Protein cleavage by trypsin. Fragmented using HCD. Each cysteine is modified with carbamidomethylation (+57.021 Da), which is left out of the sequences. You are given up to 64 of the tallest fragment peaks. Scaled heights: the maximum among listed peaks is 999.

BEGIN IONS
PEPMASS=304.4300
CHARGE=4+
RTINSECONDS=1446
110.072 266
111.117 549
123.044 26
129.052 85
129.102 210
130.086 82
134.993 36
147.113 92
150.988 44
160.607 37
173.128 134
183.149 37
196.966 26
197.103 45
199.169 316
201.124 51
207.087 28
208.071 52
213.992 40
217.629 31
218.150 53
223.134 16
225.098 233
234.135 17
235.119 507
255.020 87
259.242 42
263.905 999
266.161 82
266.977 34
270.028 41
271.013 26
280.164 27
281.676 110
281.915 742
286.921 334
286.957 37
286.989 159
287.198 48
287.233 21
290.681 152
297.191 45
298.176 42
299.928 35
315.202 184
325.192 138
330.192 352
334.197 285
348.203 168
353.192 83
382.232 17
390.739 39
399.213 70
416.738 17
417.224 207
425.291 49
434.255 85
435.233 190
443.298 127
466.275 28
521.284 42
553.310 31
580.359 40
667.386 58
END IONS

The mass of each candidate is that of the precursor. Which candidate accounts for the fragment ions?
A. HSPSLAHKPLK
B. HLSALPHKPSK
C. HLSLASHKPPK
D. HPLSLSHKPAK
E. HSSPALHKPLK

Result: D, HPLSLSHKPAK. For the b and y ions, the match counts are 2 for A, 1 for B, 1 for C, 14 for D and 2 for E.

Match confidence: confident
Marked peaks: 110.072 = immonium H, 129.102 = y1-H2O, 130.086 = y1-NH3, 147.113 = y1, 201.124 = y2-NH3, 217.629 = y8(4+), 218.150 = y2, 223.134 = y6(3+), 235.119 = b2, 290.681 = y5(2+), 297.191 = y3-H2O, 298.176 = y3-NH3, 299.928 = prec-H2O(4+), 315.202 = y3, 325.192 = y6-H2O(2+), 330.192 = b3-H2O, 334.197 = y6(2+), 348.203 = b3, 353.192 = int. SHK, 390.739 = y7(2+), 417.224 = b4-H2O, 434.255 = y8(2+), 435.233 = b4, 443.298 = y4, 466.275 = int. LSHK, 580.359 = y5, 667.386 = y6